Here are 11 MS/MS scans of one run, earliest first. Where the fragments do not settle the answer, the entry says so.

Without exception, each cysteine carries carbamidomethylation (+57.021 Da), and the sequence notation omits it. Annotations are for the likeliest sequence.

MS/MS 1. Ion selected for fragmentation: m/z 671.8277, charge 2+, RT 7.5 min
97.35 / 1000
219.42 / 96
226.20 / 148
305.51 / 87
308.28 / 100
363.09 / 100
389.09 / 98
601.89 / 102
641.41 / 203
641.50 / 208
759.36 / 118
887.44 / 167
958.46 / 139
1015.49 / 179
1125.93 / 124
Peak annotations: 759.36 is y9, 887.44 is y11 +GA, 958.46 is y12 +A, 1015.49 is y13 +G
Peptide matches:
1) AGAGAGAGAAAGEAGGAR (prob. 60%)
2) none of these (prob. 40%)

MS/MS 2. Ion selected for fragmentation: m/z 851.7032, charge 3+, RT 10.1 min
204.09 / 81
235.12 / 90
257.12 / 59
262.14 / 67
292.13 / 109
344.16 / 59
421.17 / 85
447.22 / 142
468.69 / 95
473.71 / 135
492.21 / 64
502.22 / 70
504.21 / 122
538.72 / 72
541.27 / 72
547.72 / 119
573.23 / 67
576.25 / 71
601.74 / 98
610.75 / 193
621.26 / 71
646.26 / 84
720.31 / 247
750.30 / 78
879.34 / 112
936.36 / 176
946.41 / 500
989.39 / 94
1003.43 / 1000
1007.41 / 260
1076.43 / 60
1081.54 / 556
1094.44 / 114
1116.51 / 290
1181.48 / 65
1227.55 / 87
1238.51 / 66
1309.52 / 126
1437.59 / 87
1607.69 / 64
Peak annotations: -
Peptide matches: no reliable match

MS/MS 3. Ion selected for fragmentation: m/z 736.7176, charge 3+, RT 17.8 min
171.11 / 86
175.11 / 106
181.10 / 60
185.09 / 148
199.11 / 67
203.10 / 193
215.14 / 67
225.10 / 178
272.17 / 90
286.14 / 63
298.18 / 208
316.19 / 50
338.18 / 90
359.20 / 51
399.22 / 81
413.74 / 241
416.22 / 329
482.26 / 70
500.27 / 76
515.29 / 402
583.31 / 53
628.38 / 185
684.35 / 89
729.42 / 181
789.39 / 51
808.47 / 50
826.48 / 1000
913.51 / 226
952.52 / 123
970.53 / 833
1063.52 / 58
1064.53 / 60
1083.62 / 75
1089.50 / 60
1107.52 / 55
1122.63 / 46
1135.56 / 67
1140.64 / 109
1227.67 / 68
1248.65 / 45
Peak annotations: 272.17 is y2 +PR, 359.20 is y3 +S, 416.22 is y4 +G, 515.29 is y5 +V, 628.38 is y6 +I, 729.42 is y7 +T, 826.48 is y8 +P, 413.74 is y8++, 913.51 is y9 +S, 970.53 is y10 +G, 1083.62 is y11 +L, 1140.64 is y12 +G, 1227.67 is y13 +S, 203.10 is b2 +TT, 316.19 is b3 +I, 808.47 is y8-H2O, 952.52 is y10-H2O, 1122.63 is y12-H2O, 185.09 is b2-H2O, 298.18 is b3-H2O, 399.22 is b4-H2O, 500.27 is b5-H2O, 789.39 is b8-H2O, 1107.52 is b12-H2O, 175.11 is a2, 171.11 is GL internal, 181.10 is PT-H2O internal, 199.11 is PT internal, 215.14 is TI internal, 286.14 is SPT internal
Peptide matches:
1) TTITTTTSSSSGLGSPTIVGSPR (prob. 99%)

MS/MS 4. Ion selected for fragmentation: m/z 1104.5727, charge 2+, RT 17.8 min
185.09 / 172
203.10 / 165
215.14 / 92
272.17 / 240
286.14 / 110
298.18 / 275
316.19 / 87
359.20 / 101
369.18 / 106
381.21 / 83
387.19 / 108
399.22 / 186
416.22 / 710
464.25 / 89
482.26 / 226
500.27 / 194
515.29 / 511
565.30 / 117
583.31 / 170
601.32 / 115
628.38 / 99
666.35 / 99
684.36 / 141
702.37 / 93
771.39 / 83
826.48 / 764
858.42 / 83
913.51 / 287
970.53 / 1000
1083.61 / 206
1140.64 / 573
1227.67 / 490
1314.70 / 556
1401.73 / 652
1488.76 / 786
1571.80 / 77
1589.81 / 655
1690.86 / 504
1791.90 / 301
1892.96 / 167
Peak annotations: 272.17 is y2 +PR, 359.20 is y3 +S, 416.22 is y4 +G, 515.29 is y5 +V, 628.38 is y6 +I, 826.48 is y8 +PT, 913.51 is y9 +S, 970.53 is y10 +G, 1083.61 is y11 +L, 1140.64 is y12 +G, 1227.67 is y13 +S, 1314.70 is y14 +S, 1401.73 is y15 +S, 1488.76 is y16 +S, 1589.81 is y17 +T, 1690.86 is y18 +T, 1791.90 is y19 +T, 1892.96 is y20 +T, 203.10 is b2 +TT, 316.19 is b3 +I, 1571.80 is y17-H2O, 185.09 is b2-H2O, 298.18 is b3-H2O, 399.22 is b4-H2O, 500.27 is b5-H2O, 601.32 is b6-H2O, 702.37 is b7-H2O, 215.14 is TI internal, 286.14 is SPT internal
Peptide matches:
1) TTITTTTSSSSGLGSPTIVGSPR (prob. 99%)

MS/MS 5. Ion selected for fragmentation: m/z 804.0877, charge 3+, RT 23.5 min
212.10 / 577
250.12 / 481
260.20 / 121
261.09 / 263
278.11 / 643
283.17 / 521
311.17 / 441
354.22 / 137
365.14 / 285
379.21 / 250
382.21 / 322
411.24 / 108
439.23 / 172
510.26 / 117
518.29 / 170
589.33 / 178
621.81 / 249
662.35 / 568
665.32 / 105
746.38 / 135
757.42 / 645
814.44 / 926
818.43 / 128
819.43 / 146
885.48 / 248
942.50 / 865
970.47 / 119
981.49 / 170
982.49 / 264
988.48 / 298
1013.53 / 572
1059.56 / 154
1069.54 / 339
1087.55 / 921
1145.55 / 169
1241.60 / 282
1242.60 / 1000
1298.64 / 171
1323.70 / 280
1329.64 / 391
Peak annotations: 518.29 is y6, 589.33 is y7 +A, 757.42 is y9 +PA, 379.21 is y9++, 814.44 is y10 +G, 885.48 is y11 +A, 942.50 is y12 +G, 1013.53 is y13 +A, 1323.70 is y17, 662.35 is y17++, 746.38 is b9, 988.48 is b13, 1087.55 is b14 +V, 1298.64 is b17 +PGG, 970.47 is b13-H2O, 1069.54 is b14-H2O, 1059.56 is a14, 212.10 is PGG internal, 311.17 is GVPG internal, 382.21 is PGGVA internal, 439.23 is PGGVAG internal
Peptide matches:
1) YGAGGVGALGGAGVPGGVAGAGPAASAAAAK (prob. 90%)
Probably co-isolated: NYSPYYNTIDDLK (2+, m/z 803.38): 260.20 is y2, 278.11 is b2, 365.14 is b3, 818.43 is y7, 981.49 is y8, 1241.60 is y10

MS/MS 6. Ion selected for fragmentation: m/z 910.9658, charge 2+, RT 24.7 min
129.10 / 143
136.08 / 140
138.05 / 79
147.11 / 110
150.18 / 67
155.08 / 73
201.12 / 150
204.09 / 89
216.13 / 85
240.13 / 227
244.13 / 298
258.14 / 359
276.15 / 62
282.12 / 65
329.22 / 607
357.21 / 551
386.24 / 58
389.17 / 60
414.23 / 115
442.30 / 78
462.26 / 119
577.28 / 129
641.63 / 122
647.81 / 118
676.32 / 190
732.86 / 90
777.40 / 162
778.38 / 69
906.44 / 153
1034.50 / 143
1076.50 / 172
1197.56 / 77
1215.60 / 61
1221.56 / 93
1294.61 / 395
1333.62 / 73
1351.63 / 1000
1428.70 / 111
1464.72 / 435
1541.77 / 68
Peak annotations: 147.11 is y1 +K, 276.15 is y2 +E, 462.26 is y4 +SV, 577.28 is y5 +D, 777.40 is y7 +TV, 906.44 is y8 +E, 1034.50 is y9 +Q, 1197.56 is y10 +Y, 1294.61 is y11 +P, 647.81 is y11++, 1351.63 is y12 +G, 676.32 is y12++, 1464.72 is y13 +I, 732.86 is y13++, 201.12 is b2 +IS, 258.14 is b3 +G, 357.21 is b4 +V, 129.10 is y1-H2O, 1333.62 is y12-H2O, 240.13 is b3-H2O, 1428.70 is b14-H2O, 329.22 is a4, 155.08 is GP internal, 244.13 is SGV internal, 136.08 is immonium Y
Peptide matches:
1) ISGVIGPYQETVDSVEK (prob. 99%)

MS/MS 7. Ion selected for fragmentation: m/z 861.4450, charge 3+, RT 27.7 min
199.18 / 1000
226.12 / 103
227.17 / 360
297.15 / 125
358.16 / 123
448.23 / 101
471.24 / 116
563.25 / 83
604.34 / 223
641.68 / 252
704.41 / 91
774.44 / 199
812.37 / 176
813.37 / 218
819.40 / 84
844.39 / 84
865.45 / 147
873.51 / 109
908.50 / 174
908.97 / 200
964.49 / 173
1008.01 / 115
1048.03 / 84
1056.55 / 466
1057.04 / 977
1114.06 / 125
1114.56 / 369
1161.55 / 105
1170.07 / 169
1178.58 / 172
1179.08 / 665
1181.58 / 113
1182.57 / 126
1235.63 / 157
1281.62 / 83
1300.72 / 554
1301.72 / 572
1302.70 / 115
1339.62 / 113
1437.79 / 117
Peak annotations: 604.34 is y6, 774.44 is y8 +AV, 873.51 is y9 +V, 1300.72 is y14, 1437.79 is y15 +H, 1008.01 is y21++, 1056.55 is y22++ +P, 1114.06 is y23++ +D, 1178.58 is y24++ +E, 227.17 is b2 +II, 471.24 is b4 +ED, 1048.03 is y22-NH3++, 1170.07 is y24-NH3++, 199.18 is a2, 297.15 is PAQ internal, 358.16 is IED internal, 1301.72 is y14 iso1
Peptide matches:
1) IIEDPAQSSGFHPSGSVVAVGTLTGR (prob. 90%)

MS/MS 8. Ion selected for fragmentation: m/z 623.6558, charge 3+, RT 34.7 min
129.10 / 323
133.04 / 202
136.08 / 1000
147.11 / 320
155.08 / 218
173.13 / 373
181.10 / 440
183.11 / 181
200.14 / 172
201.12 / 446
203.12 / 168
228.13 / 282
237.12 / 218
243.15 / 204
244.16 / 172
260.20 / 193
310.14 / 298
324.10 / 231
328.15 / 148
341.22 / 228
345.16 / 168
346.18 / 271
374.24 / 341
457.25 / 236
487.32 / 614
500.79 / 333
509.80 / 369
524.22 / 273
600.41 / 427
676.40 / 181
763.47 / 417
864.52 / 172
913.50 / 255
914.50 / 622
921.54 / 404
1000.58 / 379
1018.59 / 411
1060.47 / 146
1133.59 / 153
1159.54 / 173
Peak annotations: 147.11 is y1 +K, 260.20 is y2 +I, 374.24 is y3 +N, 487.32 is y4 +I, 244.16 is y4++, 600.41 is y5 +I, 763.47 is y6 +Y, 864.52 is y7 +T, 921.54 is y8 +G, 1018.59 is y9 +P, 509.80 is y9++, 201.12 is b2 +VT, 524.22 is b4 +YC, 129.10 is y1-H2O, 1000.58 is y9-H2O, 500.79 is y9-H2O++, 183.11 is b2-H2O, 346.18 is b3-H2O, 173.13 is a2, 155.08 is PG internal, 200.14 is IN-CO internal, 228.13 is IN internal, 310.14 is PTE-H2O internal, 324.10 is YC internal, 328.15 is PTE internal, 341.22 is IIN internal, 133.04 is immonium C(cam), 136.08 is immonium Y
Peptide matches:
1) VTYCPTEPGTYIINIK (prob. 99%)

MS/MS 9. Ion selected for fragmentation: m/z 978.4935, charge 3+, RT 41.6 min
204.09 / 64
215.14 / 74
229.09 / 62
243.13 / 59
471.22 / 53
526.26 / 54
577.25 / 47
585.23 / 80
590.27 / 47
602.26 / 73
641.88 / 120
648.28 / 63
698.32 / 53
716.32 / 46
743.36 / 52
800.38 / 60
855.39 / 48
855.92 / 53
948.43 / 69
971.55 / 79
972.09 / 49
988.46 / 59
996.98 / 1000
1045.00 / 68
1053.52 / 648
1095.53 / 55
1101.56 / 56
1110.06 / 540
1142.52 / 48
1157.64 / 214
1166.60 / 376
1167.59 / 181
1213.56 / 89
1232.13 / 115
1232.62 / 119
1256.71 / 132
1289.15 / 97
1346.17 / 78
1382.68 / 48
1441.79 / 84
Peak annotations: 1142.52 is y10, 1213.56 is y11 +A, 855.39 is y15++, 996.98 is y18++ +PSV, 1053.52 is y19++ +L, 1110.06 is y20++ +L, 1166.60 is y21++ +L, 1232.13 is y22++ +M, 1289.15 is y23++ +N, 1346.17 is y24++ +N, 243.13 is b2 +LE, 471.22 is b4 +NN, 602.26 is b5 +M, 988.46 is y18-NH3++, 1045.00 is y19-NH3++, 1101.56 is y20-NH3++, 585.23 is b5-NH3, 698.32 is b6-NH3, 215.14 is a2, 229.09 is NN internal
Peptide matches:
1) LENNMLLLPSVRPQDAGTYVCTATNR (prob. 90%)

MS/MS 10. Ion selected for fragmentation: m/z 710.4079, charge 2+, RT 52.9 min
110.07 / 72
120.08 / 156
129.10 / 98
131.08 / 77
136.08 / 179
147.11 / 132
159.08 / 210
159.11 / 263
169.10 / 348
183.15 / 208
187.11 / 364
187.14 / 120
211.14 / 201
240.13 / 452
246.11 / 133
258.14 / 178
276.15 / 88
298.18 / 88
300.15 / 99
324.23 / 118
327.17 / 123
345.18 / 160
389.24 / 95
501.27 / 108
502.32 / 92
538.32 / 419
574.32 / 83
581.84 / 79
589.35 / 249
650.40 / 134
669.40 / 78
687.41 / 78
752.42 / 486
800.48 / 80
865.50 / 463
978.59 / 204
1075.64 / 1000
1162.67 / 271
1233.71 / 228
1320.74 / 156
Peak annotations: 147.11 is y1 +K, 276.15 is y2 +E, 389.24 is y3 +L, 502.32 is y4 +L, 589.35 is y5 +S, 752.42 is y6 +Y, 865.50 is y7 +L, 978.59 is y8 +L, 1075.64 is y9 +P, 538.32 is y9++, 1162.67 is y10 +S, 581.84 is y10++, 1233.71 is y11 +A, 1320.74 is y12 +S, 187.11 is b2 +VS, 258.14 is b3 +A, 345.18 is b4 +S, 129.10 is y1-H2O, 169.10 is b2-H2O, 240.13 is b3-H2O, 327.17 is b4-H2O, 159.11 is a2, 131.08 is SA-CO internal, 159.08 is SA internal, 183.15 is PL-CO internal, 211.14 is PL internal, 246.11 is SAS internal, 298.18 is SPL internal, 324.23 is PLL internal, 574.32 is PLLYS internal, 687.41 is PLLYSL internal, 136.08 is immonium Y
Peptide matches:
1) VSASPLLYSLLEK (prob. 99%)

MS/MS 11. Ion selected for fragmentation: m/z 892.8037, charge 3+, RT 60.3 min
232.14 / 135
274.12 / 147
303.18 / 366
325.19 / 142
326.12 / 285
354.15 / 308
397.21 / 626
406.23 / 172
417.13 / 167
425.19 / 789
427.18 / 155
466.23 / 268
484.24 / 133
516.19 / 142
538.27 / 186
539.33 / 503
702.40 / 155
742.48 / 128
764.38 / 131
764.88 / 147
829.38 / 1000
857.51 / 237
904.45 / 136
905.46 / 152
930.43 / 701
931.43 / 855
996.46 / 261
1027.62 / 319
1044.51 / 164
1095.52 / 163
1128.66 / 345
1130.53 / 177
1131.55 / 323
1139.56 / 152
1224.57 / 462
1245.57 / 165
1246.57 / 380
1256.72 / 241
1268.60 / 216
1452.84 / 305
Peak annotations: 742.48 is y6, 857.51 is y7 +D, 1027.62 is y9 +GI, 1128.66 is y10 +T, 1256.72 is y11 +Q, 1452.84 is y13 +PV, 996.46 is b10, 1095.52 is b11 +V, 1224.57 is b12 +E, 325.19 is PVQ internal
Peptide matches:
1) AHITLGCAGDVEPVQTGIDLLEIVR (prob. 90%)

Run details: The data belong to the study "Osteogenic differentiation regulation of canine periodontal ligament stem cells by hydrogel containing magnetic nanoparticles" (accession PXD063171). The sample was sourced from Canis lupus lupus. Conditions of this sample: material: periodontal ligament stem cells. The digesting enzyme was trypsin. These spectra were measured on Q Exactive.